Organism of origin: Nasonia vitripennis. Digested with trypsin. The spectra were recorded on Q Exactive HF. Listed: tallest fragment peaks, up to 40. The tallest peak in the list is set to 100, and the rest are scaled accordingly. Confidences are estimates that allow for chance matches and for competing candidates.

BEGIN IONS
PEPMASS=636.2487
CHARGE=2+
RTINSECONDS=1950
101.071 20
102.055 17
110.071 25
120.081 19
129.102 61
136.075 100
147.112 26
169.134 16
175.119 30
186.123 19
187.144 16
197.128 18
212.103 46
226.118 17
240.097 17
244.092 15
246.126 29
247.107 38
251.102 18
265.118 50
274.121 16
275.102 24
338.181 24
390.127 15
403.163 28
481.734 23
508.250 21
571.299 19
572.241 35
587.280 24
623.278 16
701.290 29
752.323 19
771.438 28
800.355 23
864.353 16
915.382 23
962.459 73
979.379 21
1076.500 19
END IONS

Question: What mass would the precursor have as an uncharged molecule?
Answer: Evaluating 2 × (m/z − 1.00728) gives 1270.483 Da.

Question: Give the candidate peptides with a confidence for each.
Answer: EYDYEYM[+15.9949]RS
Match confidence: confident

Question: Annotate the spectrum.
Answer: 102.055 a1 | 136.075 imm Y | 265.118 a2 | 275.102 b2-H2O | 390.127 b3-H2O | 508.250 y4-CH4SO | 572.241 y4 | 701.290 y5 | 800.355 y6-CH4SO | 864.353 y6 | 915.382 y7-CH4SO | 979.379 y7
Likely also present: VPNPIESC[+57.0215]TQK, charge 2, m/z 636.81; its peaks: 147.112 y1 | 197.128 b2 | 623.278 y5 | 752.323 y6 | 962.459 y8 | 1076.500 y9